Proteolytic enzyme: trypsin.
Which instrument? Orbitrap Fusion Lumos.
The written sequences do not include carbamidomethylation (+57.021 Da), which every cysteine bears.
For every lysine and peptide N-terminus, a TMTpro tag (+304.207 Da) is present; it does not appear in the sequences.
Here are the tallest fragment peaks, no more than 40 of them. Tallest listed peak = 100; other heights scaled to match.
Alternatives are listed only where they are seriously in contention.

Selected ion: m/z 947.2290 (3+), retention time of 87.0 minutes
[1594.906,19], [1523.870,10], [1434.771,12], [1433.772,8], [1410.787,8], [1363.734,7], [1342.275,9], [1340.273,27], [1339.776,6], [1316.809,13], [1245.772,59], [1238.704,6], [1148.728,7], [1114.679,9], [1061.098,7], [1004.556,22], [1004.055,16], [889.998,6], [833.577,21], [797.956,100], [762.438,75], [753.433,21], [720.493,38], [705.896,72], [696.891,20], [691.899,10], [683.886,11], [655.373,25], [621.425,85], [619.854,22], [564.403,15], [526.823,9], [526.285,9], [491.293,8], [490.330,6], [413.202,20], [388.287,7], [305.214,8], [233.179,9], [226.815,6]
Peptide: WKEGEATLAPSLDLVGKI 99%
Precursor error: -0.9 ppm
Intensity explained: 85%
Backbone bonds with an ion: 13 of 17
Annotated peaks: 305.214 = intact tag, 413.202 = internal PSLD, 490.330 = internal GK, 491.293 = b1+, 526.285 = internal PSLDL, 526.823 = b3++, 564.403 = y2+, 619.854 = b5++, 621.425 = y3+, 655.373 = b6++, 696.891 = b7-H2O++, 705.896 = b7++, 720.493 = y4+, 753.433 = b8-H2O++, 762.438 = b8++, 797.956 = b9++, 833.577 = y5+, 889.998 = b11++, 1004.055 = b13++, 1004.556 = b13++ M+1, 1148.728 = y8+, 1238.704 = b5+, 1245.772 = y9+, 1316.809 = y10+, 1410.787 = b7+, 1523.870 = b8+, 1594.906 = b9+